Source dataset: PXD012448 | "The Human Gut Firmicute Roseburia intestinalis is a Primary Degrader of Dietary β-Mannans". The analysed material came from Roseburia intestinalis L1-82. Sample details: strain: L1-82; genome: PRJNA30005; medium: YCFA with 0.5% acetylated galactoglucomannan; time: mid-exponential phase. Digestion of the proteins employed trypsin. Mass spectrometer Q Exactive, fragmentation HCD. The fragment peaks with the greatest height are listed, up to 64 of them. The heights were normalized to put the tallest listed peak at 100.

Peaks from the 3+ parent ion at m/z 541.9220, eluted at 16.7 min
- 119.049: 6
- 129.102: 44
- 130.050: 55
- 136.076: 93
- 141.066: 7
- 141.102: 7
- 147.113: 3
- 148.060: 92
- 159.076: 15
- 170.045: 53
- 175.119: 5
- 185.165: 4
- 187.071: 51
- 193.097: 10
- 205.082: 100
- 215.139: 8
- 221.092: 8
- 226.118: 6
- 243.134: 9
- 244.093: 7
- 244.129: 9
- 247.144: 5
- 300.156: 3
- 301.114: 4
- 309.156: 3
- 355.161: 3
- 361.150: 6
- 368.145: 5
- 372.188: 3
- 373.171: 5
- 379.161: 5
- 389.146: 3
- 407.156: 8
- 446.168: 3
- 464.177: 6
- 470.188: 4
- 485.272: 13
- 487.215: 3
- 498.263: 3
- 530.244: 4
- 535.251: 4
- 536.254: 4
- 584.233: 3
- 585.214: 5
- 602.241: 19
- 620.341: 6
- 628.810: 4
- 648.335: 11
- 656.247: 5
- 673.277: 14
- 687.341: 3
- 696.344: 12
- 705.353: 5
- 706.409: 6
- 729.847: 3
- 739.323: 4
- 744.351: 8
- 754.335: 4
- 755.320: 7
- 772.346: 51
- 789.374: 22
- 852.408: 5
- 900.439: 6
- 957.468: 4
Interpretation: KDENDAVKIEGGYGE - 99%
Modified residues: none
Explained intensity: 70%
Bond coverage: 10 of 14
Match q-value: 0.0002
Species: Roseburia intestinalis
Stretches of unproven order: K1-D2, I9-G12
Labelled peaks:
- 119.049: 6 n/a
- 129.102: 44 n/a
- 130.050: 55 y1-H2O
- 136.076: 93 immonium Y
- 141.066: 7 n/a
- 141.102: 7 n/a
- 147.113: 3 n/a
- 148.060: 92 y1
- 159.076: 15 n/a
- 170.045: 53 n/a
- 175.119: 5 n/a
- 185.165: 4 n/a
- 187.071: 51 y2-H2O
- 193.097: 10 GY-CO internal
- 205.082: 100 y2
- 215.139: 8 IE-CO internal
- 221.092: 8 GY internal
- 226.118: 6 b2-H2O
- 243.134: 9 IE internal
- 244.093: 7 EN internal
- 244.129: 9 b2
- 247.144: 5 n/a
- 300.156: 3 IEG internal
- 301.114: 4 NDA internal
- 309.156: 3 n/a
- 355.161: 3 b3-H2O
- 361.150: 6 n/a
- 368.145: 5 y3
- 372.188: 3 n/a
- 373.171: 5 b3
- 379.161: 5 n/a
- 389.146: 3 n/a
- 407.156: 8 y4-H2O
- 446.168: 3 n/a
- 464.177: 6 y5-H2O
- 470.188: 4 b4-NH3
- 485.272: 13 n/a
- 487.215: 3 b4
- 498.263: 3 b9-H2O++
- 530.244: 4 n/a
- 535.251: 4 n/a
- 536.254: 4 n/a
- 584.233: 3 b5-H2O
- 585.214: 5 b5-NH3
- 602.241: 19 b5
- 620.341: 6 n/a
- 628.810: 4 b12++
- 648.335: 11 n/a
- 656.247: 5 b6-NH3
- 673.277: 14 b6
- 687.341: 3 n/a
- 696.344: 12 n/a
- 705.353: 5 n/a
- 706.409: 6 n/a
- 729.847: 3 b14-H2O++
- 739.323: 4 y14-H2O++
- 744.351: 8 a7
- 754.335: 4 b7-H2O
- 755.320: 7 b7-NH3
- 772.346: 51 b7
- 789.374: 22 n/a
- 852.408: 5 y8
- 900.439: 6 b8
- 957.468: 4 n/a